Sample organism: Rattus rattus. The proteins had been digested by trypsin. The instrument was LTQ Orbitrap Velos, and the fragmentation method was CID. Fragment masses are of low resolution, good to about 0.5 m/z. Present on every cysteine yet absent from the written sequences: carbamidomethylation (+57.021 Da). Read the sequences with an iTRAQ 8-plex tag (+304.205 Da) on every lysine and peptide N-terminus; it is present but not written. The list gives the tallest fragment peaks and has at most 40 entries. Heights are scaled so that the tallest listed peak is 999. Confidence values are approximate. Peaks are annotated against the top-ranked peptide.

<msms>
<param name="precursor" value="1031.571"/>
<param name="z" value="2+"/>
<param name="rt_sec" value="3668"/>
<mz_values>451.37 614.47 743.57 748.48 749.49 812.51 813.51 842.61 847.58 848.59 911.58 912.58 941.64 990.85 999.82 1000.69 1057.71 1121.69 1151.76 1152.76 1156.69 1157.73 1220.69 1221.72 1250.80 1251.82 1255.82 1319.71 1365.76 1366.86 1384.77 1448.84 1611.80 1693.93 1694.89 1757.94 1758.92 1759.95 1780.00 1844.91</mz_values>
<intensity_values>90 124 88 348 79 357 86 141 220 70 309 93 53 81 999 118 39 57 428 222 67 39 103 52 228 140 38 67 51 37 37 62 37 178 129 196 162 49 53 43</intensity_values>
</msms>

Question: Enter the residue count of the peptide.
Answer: 13 amino acid residues.

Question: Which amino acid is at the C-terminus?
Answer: That is lysine (K).

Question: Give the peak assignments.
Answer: 451.37 y1 | 614.47 y2 | 743.57 y3 | 842.61 y4 | 941.64 y5 | 1151.76 y7 | 1250.80 y8 | 1365.76 y9 | 812.51 b5 | 911.58 b6 | 1121.69 b8 | 1220.69 b9 | 1319.71 b10 | 1448.84 b11 | 1611.80 b12 | 813.51 b5 iso1 | 912.58 b6 iso1 | 1152.76 y7 iso1 | 1221.72 b9 iso1 | 1251.82 y8 iso1 | 1366.86 y9 iso1

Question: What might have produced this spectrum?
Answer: SM(ox)SADVPLVVEYK (99%)

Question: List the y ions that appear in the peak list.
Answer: y1, y2, y3, y4, y5, y7, y8 and y9.

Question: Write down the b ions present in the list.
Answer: b5, b6, b8, b9, b10, b11 and b12.